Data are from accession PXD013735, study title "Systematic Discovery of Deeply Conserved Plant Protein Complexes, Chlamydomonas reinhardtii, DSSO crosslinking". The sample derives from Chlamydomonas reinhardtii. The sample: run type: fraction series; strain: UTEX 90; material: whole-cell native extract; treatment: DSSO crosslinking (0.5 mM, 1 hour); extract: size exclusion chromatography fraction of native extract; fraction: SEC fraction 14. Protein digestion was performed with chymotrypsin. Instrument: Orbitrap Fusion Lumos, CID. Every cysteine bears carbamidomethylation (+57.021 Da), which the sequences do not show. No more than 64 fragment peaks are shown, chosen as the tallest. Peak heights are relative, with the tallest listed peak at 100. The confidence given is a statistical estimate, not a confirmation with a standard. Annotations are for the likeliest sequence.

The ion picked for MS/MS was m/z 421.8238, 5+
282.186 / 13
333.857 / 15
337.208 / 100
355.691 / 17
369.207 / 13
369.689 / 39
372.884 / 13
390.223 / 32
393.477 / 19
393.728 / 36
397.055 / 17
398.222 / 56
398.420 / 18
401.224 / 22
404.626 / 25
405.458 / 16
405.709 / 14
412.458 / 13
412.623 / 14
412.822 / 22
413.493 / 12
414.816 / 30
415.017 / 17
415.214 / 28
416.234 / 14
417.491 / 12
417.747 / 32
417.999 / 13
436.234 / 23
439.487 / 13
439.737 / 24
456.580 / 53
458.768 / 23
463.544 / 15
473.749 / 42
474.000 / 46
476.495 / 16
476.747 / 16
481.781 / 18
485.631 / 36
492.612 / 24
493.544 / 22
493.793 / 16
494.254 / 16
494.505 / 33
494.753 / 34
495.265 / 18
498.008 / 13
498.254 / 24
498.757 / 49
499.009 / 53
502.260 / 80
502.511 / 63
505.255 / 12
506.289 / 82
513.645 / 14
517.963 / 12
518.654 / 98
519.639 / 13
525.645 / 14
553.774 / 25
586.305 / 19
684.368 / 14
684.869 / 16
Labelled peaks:
y9+++	333.857
b6++	369.689
y8++	436.234
y13+++	456.580
b10++	553.774
y11++	586.305
y13++	684.368
y13++ isotope	684.869
Top hit: VNHKCVPVGDKSSTHQKAL
Estimated probability: 0.60
Competing matches: other (confidence 0.40)
Measured neutral mass: 2104.083 Da